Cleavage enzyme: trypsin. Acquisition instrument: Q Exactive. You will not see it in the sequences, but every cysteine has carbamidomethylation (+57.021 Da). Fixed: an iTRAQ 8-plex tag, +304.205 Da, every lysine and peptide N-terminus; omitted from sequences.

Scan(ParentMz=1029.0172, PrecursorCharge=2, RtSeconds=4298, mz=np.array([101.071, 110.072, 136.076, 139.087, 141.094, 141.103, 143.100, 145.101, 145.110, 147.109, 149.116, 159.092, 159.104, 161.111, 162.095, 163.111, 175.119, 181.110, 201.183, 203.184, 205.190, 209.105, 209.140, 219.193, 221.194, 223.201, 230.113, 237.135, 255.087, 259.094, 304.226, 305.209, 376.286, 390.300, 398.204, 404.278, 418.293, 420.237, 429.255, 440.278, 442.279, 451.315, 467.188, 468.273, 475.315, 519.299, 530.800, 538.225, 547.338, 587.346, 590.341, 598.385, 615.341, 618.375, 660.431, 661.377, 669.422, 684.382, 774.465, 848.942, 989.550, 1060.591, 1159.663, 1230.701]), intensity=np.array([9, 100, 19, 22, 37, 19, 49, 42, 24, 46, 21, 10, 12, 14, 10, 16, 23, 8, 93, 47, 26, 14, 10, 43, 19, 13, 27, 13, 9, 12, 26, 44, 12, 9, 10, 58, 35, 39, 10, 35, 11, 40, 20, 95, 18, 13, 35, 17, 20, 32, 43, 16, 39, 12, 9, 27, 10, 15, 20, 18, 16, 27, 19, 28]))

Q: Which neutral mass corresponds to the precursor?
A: Applying (m/z − 1.00728) × 2 yields 2056.020 Da.

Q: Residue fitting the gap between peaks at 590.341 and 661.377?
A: The two peaks differ by 71.036; this matches alanine (A), residue mass 71.037.

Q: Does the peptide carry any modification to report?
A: No, none to report.

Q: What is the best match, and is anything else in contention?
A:
- VADALTNAVAHVDDMPN - confident, 99%

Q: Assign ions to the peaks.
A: Imm-H 110.07 | y2 230.11 | a1 376.29 | b1 404.28 | internal HVDD 467.19 | b2 475.32 | b3 590.34 | b4 661.38 | b11²⁺ 684.38 | b5 774.47 | b14²⁺ 848.94 | b7 989.55 | b8 1060.59 | b9 1159.66 | b10 1230.70

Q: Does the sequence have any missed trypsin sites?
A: Missed cleavages: none.